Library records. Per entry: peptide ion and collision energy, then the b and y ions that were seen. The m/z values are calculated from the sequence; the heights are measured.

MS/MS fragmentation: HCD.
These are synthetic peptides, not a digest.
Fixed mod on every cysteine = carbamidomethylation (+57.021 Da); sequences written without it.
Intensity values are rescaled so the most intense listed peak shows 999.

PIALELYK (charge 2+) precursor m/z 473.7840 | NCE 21
147.113 Th / 79 = y1
211.144 Th / 428 = b2
282.181 Th / 90 = b3
310.176 Th / 38 = y2
395.265 Th / 25 = b4
423.260 Th / 44 = y3
524.308 Th / 38 = b5
552.303 Th / 44 = y4
637.392 Th / 36 = b6
665.387 Th / 103 = y5
736.424 Th / 999 = y6
800.455 Th / 24 = b7
849.508 Th / 203 = y7

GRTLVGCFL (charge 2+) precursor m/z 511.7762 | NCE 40
132.102 Th / 929 = y1
214.130 Th / 181 = b2
264.169 Th / 28 = b5(2+)
279.170 Th / 776 = y2
292.679 Th / 29 = b6(2+)
315.178 Th / 202 = b3
372.695 Th / 14 = b7(2+)
428.262 Th / 525 = b4
439.201 Th / 12 = y3
527.330 Th / 902 = b5
584.352 Th / 866 = b6
744.382 Th / 999 = b7
891.451 Th / 88 = b8

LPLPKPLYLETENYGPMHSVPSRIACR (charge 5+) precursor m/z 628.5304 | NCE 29
175.119 Th / 58 = y1
211.144 Th / 999 = b2
323.718 Th / 44 = b6(2+)
324.228 Th / 185 = b3
380.260 Th / 36 = b7(2+)
394.877 Th / 63 = y10(3+)
430.232 Th / 148 = y7(2+)
461.792 Th / 187 = b8(2+)
470.908 Th / 224 = y12(3+)
479.766 Th / 54 = y8(2+)
489.915 Th / 327 = y13(3+)
518.334 Th / 72 = b9(2+)
519.271 Th / 20 = y4
523.282 Th / 267 = y9(2+)
544.270 Th / 269 = y14(3+)
549.376 Th / 48 = b5
582.284 Th / 343 = y15(3+)
582.855 Th / 64 = b10(2+)
591.812 Th / 269 = y10(2+)
625.298 Th / 310 = y16(3+)
633.379 Th / 37 = b11(2+)
646.429 Th / 30 = b6
657.332 Th / 100 = y11(2+)
658.981 Th / 633 = y17(3+)
697.900 Th / 22 = b12(2+)
701.995 Th / 331 = y18(3+)
705.858 Th / 550 = y12(2+)
734.369 Th / 934 = y13(2+)
739.690 Th / 170 = y19(3+)
754.922 Th / 46 = b13(2+)
759.513 Th / 72 = b7
762.404 Th / 26 = y6
794.044 Th / 62 = y20(3+)
815.901 Th / 240 = y14(2+)
864.090 Th / 335 = y22(3+)
872.922 Th / 298 = y15(2+)
922.576 Th / 145 = b8
937.443 Th / 93 = y16(2+)
939.139 Th / 27 = y24(3+)
987.967 Th / 115 = y17(2+)
1035.660 Th / 36 = b9
1052.489 Th / 61 = y18(2+)
1109.031 Th / 40 = y19(2+)
1164.703 Th / 19 = b10
1190.562 Th / 29 = y20(2+)

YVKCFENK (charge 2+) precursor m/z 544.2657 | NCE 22
147.113 Th / 138 = y1
261.156 Th / 390 = y2
263.139 Th / 465 = b2
391.234 Th / 47 = b3
413.200 Th / 999 = y6(2+)
462.734 Th / 211 = y7(2+)
471.213 Th / 43 = b7(2+)
537.267 Th / 130 = y4
551.265 Th / 70 = b4
697.297 Th / 500 = y5
825.392 Th / 923 = y6
827.376 Th / 352 = b6
941.419 Th / 114 = b7

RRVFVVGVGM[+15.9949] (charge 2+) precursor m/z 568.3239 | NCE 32
166.053 Th / 849 = y1
223.075 Th / 999 = y2
313.210 Th / 72 = b2
322.143 Th / 114 = y3
329.711 Th / 132 = b5(2+)
379.165 Th / 165 = y4
379.245 Th / 368 = b6(2+)
407.756 Th / 588 = b7(2+)
412.278 Th / 42 = b3
457.290 Th / 782 = b8(2+)
478.233 Th / 131 = y5
485.801 Th / 831 = b9(2+)
577.301 Th / 27 = y6
658.415 Th / 107 = b5
724.370 Th / 22 = y7
757.483 Th / 110 = b6
814.505 Th / 172 = b7
913.573 Th / 113 = b8
979.539 Th / 28 = y9

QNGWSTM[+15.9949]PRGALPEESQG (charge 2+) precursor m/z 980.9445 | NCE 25
204.098 Th / 49 = y2
243.109 Th / 46 = b2
291.130 Th / 80 = y3
486.210 Th / 44 = b4
646.268 Th / 999 = y6
759.352 Th / 50 = y7
835.883 Th / 54 = b15(2+)
859.894 Th / 54 = y16(2+)
879.399 Th / 134 = b16(2+)
943.429 Th / 175 = b17(2+)
1140.564 Th / 315 = y11
1287.600 Th / 63 = y12
1315.621 Th / 417 = b12
1475.679 Th / 176 = y14

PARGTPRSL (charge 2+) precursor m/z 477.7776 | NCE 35
132.102 Th / 238 = y1
169.097 Th / 310 = b2
219.134 Th / 487 = y2
242.137 Th / 60 = b5(2+)
290.664 Th / 105 = b6(2+)
325.198 Th / 254 = b3
368.714 Th / 947 = b7(2+)
382.220 Th / 94 = b4
393.733 Th / 201 = y7(2+)
412.230 Th / 513 = b8(2+)
429.251 Th / 156 = y8(2+)
472.288 Th / 227 = y4
483.267 Th / 522 = b5
573.336 Th / 92 = y5
580.320 Th / 63 = b6
630.357 Th / 999 = y6

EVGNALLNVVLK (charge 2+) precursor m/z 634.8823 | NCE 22
147.113 Th / 273 = y1
229.118 Th / 411 = b2
260.197 Th / 289 = y2
286.140 Th / 50 = b3
359.265 Th / 218 = y3
400.183 Th / 95 = b4
435.295 Th / 7 = y8(2+)
458.334 Th / 110 = y4
471.220 Th / 211 = b5
492.316 Th / 31 = y9(2+)
520.827 Th / 112 = y10(2+)
570.361 Th / 60 = y11(2+)
572.377 Th / 512 = y5
584.304 Th / 89 = b6
685.461 Th / 999 = y6
697.388 Th / 28 = b7
798.545 Th / 728 = y7
811.431 Th / 10 = b8
869.582 Th / 351 = y8
910.499 Th / 22 = b9
983.625 Th / 70 = y9
1009.568 Th / 28 = b10
1040.646 Th / 529 = y10
1122.652 Th / 30 = b11

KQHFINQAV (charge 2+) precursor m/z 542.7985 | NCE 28
118.086 Th / 122 = y1
189.123 Th / 198 = y2
257.161 Th / 40 = b2
317.182 Th / 144 = y3
384.711 Th / 145 = b6(2+)
394.220 Th / 134 = b3
431.225 Th / 100 = y4
448.741 Th / 874 = b7(2+)
484.259 Th / 999 = b8(2+)
541.288 Th / 179 = b4
654.372 Th / 272 = b5
768.415 Th / 156 = b6
828.436 Th / 70 = y7
896.474 Th / 208 = b7
967.511 Th / 94 = b8

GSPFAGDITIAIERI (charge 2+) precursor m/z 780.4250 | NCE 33
145.061 Th / 19 = b2
242.114 Th / 73 = b3
288.203 Th / 95 = y2
389.182 Th / 83 = b4
417.246 Th / 124 = y3
460.219 Th / 130 = b5
517.241 Th / 23 = b6
530.330 Th / 117 = y4
601.367 Th / 287 = y5
632.267 Th / 19 = b7
659.872 Th / 15 = y12(2+)
708.398 Th / 394 = y13(2+)
714.451 Th / 165 = y6
745.352 Th / 19 = b8
815.499 Th / 605 = y7
846.399 Th / 18 = b9
928.583 Th / 368 = y8
1043.609 Th / 210 = y9
1100.631 Th / 999 = y10
1171.668 Th / 847 = y11
1318.737 Th / 233 = y12
1415.789 Th / 37 = y13

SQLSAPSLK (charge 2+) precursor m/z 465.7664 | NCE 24
147.113 Th / 23 = y1
216.098 Th / 999 = b2
260.197 Th / 7 = y2
301.679 Th / 2 = y6(2+)
329.182 Th / 157 = b3
347.229 Th / 8 = y3
358.221 Th / 14 = y7(2+)
416.214 Th / 21 = b4
422.250 Th / 29 = y8(2+)
444.282 Th / 142 = y4
487.251 Th / 8 = b5
515.319 Th / 97 = y5
602.351 Th / 563 = y6
715.435 Th / 855 = y7
784.420 Th / 2 = b8
843.493 Th / 1 = y8

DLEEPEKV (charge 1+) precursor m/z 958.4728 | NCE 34
229.118 Th / 289 = b2
246.181 Th / 551 = y2
358.161 Th / 248 = b3
375.224 Th / 101 = y3
472.277 Th / 999 = y4
487.203 Th / 87 = b4
584.256 Th / 22 = b5
601.319 Th / 88 = y5
713.299 Th / 15 = b6
730.362 Th / 37 = y6
841.394 Th / 9 = b7
843.446 Th / 41 = y7